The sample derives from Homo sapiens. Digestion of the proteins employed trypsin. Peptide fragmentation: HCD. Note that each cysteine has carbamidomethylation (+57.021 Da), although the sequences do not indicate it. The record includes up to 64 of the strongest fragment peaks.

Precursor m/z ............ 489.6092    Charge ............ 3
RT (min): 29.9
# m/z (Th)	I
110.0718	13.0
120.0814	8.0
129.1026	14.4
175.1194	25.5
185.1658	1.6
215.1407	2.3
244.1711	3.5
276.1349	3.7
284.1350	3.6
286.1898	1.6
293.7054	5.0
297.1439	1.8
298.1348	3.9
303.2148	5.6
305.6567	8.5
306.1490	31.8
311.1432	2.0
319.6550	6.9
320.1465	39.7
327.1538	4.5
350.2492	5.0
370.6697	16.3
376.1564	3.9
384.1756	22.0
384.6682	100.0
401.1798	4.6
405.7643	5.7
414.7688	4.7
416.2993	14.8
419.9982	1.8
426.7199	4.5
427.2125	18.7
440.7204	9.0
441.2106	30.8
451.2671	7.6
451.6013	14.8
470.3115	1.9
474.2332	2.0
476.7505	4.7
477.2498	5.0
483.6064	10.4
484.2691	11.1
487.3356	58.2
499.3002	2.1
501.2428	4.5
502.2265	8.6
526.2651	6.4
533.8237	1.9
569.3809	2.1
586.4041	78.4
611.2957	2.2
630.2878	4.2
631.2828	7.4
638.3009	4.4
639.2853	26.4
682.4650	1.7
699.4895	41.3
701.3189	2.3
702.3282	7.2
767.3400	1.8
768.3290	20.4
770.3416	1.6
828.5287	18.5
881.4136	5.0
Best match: N[Deamidated]RETHEIVALKR
Confidence: 99%
Mods: deamidation on N1
Calculated monoisotopic mass: 1465.8001 Da
Precursor error: +3.8 ppm
Matched intensity: 70%
Bonds covered: 10 of 11
Peak labels:
Imm-H 110.0718
y1 175.1194
y4++ 244.1711
y2-NH3 286.1898
y5++ 293.7054
y2 303.2148
b5-H2O++ 311.1432
b5++ 320.1465
y6++ 350.2492
b6-NH3++ 376.1564
b6++ 384.6682
b3 401.1798
y7-H2O++ 405.7643
y7++ 414.7688
y3 416.2993
b7++ 441.2106
y11+++ 451.2671
y4-NH3 470.3115
a4 474.2332
precursor-H2O+++ 483.6064
y4 487.3356
b4 502.2265
b9++ 526.2651
y9++ 533.8237
y5-NH3 569.3809
y5 586.4041
a5 611.2957
b5 639.2853
y6-NH3 682.4650
y6 699.4895
b6 768.3290
y7 828.5287
b7 881.4136